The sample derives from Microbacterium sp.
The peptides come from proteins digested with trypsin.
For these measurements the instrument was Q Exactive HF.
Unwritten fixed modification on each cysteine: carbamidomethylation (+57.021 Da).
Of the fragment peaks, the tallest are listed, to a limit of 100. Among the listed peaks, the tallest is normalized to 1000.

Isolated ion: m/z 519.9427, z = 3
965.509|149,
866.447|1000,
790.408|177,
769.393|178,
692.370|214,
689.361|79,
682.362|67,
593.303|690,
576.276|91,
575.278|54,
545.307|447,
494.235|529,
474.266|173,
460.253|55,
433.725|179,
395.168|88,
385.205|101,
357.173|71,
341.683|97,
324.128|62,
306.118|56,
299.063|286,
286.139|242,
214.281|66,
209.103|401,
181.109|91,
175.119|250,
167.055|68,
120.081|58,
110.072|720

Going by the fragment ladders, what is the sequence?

In neutral form, the 3+ precursor at m/z 519.9427 has a mass of 1556.806 Da.

y series, C-terminal end first, starting from the mass of water plus a proton (19.018):
y1 175.119: +156.101 = R
y(n) 474.266: +299.147 = tentatively L/I + W, order unknown
y(n) 545.307: +71.041 = A
y(n) 682.362: +137.055 = H
y(n) 769.393: +87.031 = S
y(n) 866.447: +97.054 = P
y(n) 965.509: +99.062 = V
Remaining mass between the last y ion and MH+: 592.30 = a gap, left open

b ladder, starting at 1.007 for a proton, read from the N-terminus:
b2 209.103: +208.096 = tentatively A + H, order unknown
b3 324.128: +115.025 = D
b4 395.168: +71.040 = A
b5 494.235: +99.067 = V
b6 593.303: +99.068 = V
b7 692.370: +99.067 = V

Combined: [208.096]DAVVVPSHA[299.147]R. These steps give only the mass of each gap.

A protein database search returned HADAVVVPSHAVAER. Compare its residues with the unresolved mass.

HA weighs 208.096, for the gap of 208.096.
VAE weighs 299.148, for the gap of 299.147.
Peptide mass: 1556.806 Da (calculated).

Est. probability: 99%
Ion assignments:
ion	m/z
imm. H	110.072
y1	175.119
a2	181.109
b2	209.103
internal-DAV	286.139
b3-H2O	306.118
b3	324.128
y6^2+	341.683
internal-ADAV	357.173
y7^2+	385.205
b4	395.168
y8^2+	433.725
y4	474.266
b5	494.235
y5	545.307
b6	593.303
y6	682.362
b7	692.370
y7	769.393
y8	866.447
y9	965.509